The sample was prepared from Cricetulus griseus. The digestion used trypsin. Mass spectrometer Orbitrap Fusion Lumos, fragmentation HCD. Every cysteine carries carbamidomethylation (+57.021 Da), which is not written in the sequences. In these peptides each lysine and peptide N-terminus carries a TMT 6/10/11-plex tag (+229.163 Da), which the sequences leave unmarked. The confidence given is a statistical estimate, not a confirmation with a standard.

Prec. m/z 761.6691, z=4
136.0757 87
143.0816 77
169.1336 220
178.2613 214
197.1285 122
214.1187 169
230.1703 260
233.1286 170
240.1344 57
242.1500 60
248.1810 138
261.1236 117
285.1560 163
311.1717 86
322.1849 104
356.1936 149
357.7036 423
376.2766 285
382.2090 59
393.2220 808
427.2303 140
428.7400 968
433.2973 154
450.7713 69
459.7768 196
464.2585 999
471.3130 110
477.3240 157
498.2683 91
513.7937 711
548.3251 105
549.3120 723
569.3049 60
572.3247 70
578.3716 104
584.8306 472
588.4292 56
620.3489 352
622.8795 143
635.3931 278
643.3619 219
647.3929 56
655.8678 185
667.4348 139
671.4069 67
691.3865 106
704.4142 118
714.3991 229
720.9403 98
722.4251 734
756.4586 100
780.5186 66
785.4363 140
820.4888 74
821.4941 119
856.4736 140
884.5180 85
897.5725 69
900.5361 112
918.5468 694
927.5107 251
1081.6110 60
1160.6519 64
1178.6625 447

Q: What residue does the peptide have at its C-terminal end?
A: K, lysine.

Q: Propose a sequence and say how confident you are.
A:
  EAAAAAAAAVAAAAAAAAAAEPYPVSGTTK | high, 99%

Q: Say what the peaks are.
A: 376.2766 is y1, 477.3240 is y2, 578.3716 is y3, 635.3931 is y4, 722.4251 is y5, 821.4941 is y6, 918.5468 is y7, 459.7768 is y7++, 1081.6110 is y8, 1178.6625 is y9, 572.3247 is b4, 643.3619 is b5, 714.3991 is b6, 785.4363 is b7, 856.4736 is b8, 927.5107 is b9, 704.4142 is y5-H2O, 900.5361 is y7-H2O, 450.7713 is y7-H2O++, 1160.6519 is y9-H2O, 214.1187 is internal-AAA, 242.1500 is internal-AAV, 285.1560 is internal-AAAA, 136.0757 is immonium Y, 230.1703 is tag ion

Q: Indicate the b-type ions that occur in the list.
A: b4, b5, b6, b7, b8 and b9.

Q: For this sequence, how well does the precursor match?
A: Error in ppm: +2.7 (calculated m/z 761.6671).

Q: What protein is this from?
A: RNA demethylase ALKBH5 (Alkbh5, A0A8C2LLG2), residues 29 to 58.